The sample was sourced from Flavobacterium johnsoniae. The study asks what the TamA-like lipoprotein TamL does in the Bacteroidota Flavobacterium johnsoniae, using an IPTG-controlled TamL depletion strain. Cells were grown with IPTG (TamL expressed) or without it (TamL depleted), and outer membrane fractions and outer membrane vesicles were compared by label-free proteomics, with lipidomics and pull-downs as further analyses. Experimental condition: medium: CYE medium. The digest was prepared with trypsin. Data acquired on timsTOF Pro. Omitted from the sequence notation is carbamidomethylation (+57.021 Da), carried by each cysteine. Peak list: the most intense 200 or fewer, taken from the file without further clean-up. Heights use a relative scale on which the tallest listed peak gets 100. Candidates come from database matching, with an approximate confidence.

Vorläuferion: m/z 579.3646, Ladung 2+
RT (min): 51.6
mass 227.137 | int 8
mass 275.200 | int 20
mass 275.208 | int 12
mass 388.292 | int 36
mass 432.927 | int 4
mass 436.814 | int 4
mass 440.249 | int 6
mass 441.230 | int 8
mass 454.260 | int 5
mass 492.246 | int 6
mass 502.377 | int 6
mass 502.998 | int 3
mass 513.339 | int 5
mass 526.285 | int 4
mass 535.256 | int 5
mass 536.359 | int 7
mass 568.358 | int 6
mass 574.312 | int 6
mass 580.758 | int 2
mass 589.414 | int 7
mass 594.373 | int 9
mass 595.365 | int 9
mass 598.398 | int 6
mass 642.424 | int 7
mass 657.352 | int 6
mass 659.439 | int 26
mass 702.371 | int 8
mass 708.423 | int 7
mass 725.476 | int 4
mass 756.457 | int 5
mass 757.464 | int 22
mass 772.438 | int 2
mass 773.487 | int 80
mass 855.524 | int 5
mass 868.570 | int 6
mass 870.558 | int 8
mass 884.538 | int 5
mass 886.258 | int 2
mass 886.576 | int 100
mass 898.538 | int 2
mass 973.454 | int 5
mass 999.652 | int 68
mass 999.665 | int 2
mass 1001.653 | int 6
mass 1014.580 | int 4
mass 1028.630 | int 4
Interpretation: SALLNASILKK (0.99)
Theoretical neutral mass: 1156.7180 Da
Precursor mass error: -2.9 ppm
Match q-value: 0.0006
Peptide ends: one end was not made by the enzyme
Annotated peaks: 275.208: y2, 388.292: y3, 659.439: y6, 773.487: y7, 886.576: y8, 999.652: y9, 657.352: b7, 642.424: y6-NH3, 756.457: y7-NH3, 868.570: y8-H2O